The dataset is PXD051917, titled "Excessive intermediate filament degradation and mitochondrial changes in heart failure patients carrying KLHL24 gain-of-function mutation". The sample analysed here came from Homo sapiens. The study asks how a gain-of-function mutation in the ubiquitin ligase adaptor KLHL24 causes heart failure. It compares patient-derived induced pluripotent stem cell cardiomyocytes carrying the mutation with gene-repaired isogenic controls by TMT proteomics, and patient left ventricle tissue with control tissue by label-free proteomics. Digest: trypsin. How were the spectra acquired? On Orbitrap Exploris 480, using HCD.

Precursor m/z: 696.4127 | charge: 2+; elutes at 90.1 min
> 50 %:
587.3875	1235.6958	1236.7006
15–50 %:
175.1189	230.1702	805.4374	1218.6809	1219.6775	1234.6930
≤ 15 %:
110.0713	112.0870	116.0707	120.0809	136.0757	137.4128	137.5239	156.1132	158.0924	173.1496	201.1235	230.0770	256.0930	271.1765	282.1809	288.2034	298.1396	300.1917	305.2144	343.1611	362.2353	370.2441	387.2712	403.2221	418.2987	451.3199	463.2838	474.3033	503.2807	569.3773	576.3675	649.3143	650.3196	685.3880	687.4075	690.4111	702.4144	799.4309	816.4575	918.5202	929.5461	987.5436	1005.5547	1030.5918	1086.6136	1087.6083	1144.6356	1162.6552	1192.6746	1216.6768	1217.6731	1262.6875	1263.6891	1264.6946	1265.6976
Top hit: (tmtpro)-GTINDISVLR
Chance of being right: 0.99
Formula: C54[13C]7H107N15[15N]2O19
Calculated mass: 1390.8105 Da
Share of listed intensity explained: 46%
Bond coverage: 9 of 9
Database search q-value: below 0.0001
Source protein: Alanyl-tRNA editing protein Aarsd1 (AARSD1, Q9BTE6)
Location: 62-71
Organism: Homo sapiens
Precursor neutral mass: 1390.811 Da
Peak annotations: 112.0870 -> Imm-R-NH3; 158.0924 -> y1-NH3+; 175.1189 -> y1+; 201.1235 -> internal IS; 230.0770 -> internal ND; 271.1765 -> y2-NH3+; 282.1809 -> internal ISV-H2O; 288.2034 -> y2+; 300.1917 -> internal ISV; 305.2144 -> cleaved tag; 343.1611 -> internal IND; 362.2353 -> b1+; 370.2441 -> y3-NH3+; 387.2712 -> y3+; 463.2838 -> b2+; 474.3033 -> y4+; 569.3773 -> y5-H2O+; 576.3675 -> b3+; 587.3875 -> y5+; 685.3880 -> y6-NH3+; 687.4075 -> precursor-H2O++; 690.4111 -> b4+; 702.4144 -> y6+; 799.4309 -> y7-NH3+; 805.4374 -> b5+; 816.4575 -> y7+; 918.5202 -> b6+; 929.5461 -> y8+; 987.5436 -> b7-H2O+; 1005.5547 -> b7+; 1030.5918 -> y9+; 1086.6136 -> b8-H2O+; 1087.6083 -> b8-H2O+ isotope